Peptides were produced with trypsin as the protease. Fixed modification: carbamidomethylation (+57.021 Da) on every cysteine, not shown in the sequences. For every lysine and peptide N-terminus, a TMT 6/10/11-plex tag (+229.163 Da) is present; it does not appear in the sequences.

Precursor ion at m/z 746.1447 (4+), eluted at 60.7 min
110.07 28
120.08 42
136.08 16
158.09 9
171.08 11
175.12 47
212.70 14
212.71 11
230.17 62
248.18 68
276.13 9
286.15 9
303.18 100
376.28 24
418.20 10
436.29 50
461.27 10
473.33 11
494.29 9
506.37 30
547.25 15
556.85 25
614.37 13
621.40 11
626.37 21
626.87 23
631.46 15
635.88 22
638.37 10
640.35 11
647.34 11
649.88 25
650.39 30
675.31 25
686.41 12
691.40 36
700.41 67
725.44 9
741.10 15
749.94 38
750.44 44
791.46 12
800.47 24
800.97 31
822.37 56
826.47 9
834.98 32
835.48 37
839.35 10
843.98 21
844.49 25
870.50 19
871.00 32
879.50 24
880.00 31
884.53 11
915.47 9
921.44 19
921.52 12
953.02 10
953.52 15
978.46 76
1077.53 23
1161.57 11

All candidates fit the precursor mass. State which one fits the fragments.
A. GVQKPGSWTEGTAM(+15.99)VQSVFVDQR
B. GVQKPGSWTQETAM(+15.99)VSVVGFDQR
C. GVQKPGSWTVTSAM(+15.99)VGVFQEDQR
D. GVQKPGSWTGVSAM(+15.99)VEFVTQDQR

The answer is C, GVQKPGSWTVTSAM(+15.99)VGVFQEDQR. Matches (b and y ions) = 8 for A, 7 for B, 18 for C and 7 for D.

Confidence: 99%
Matched peaks: 303.18 [y2], 978.46 [y8], 700.41 [b9++], 230.17 [whole tag], 822.37 [y6], 436.29 [b4++], 175.12 [y1], 750.44 [b10++ isotope], 120.08 [imm F], 749.94 [b10++], 835.48 [b12-H2O++ isotope], 691.40 [b9-H2O++], 871.00 [b13-H2O++ isotope], 834.98 [b12-H2O++], 880.00 [b13++ isotope], 800.97 [b11++ isotope], 650.39 [b8++ isotope], 675.31 [y5], 844.49 [b12++ isotope], 649.88 [b8++], 556.85 [b7++], 879.50 [b13++], 800.47 [b11++], 1077.53 [y9], 843.98 [b12++], 870.50 [b13-H2O++], 921.44 [y7], 547.25 [y4], 953.52 [b14++ isotope], 791.46 [b11-H2O++], 953.02 [b14++], 418.20 [y3], 276.13 [internal FQ], 158.09 [y1-NH3], 286.15 [y2-NH3]